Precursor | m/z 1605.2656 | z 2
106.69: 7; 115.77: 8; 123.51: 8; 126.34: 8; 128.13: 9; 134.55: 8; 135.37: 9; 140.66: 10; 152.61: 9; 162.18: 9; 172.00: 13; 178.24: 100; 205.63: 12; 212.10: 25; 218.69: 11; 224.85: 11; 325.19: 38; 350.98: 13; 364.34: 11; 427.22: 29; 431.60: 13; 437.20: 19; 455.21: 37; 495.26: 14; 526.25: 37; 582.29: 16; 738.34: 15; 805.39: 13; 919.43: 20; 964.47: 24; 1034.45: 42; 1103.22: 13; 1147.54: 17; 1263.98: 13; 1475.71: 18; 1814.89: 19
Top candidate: (-17.03)-QETIANPNIAGESSPELTQVIDNFYNFSK
Certainty: good, 90%
Alternatives: none close
Chemical formula: C142H213N35O50 | Theoretical neutral mass: 3208.5201 Da | Mass error: -1.1 ppm | Explained intensity: 51% | Backbone bonds with an ion: 10 of 28 | Residues whose order the peaks leave open: Q1-I4, N6-I9, A10-S14, P15-L17, T18-V20, F24-Y25, N26-K29
Fragment annotation: 325.19: internal PNI | 427.22: a4 | 437.20: b4-H2O | 455.21: b4 | 495.26: y4 | 526.25: b5 | 582.29: internal PNIAGE | 805.39: y6 | 919.43: y7 | 964.47: b9 | 1034.45: y8 | 1147.54: y9 | 1475.71: y12 | 1814.89: y15

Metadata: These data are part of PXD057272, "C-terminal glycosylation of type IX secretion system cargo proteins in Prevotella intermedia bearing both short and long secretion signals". Sample: Prevotella intermedia ATCC 25611 = DSM 20706. Conditions of this sample: strain: ATCC 25611; medium: brain-heart infusion and tryptic soy broth with hemin, vitamin K and cysteine; time: 24 h growth. Proteolysis: trypsin. The spectra were recorded on Orbitrap Fusion Lumos.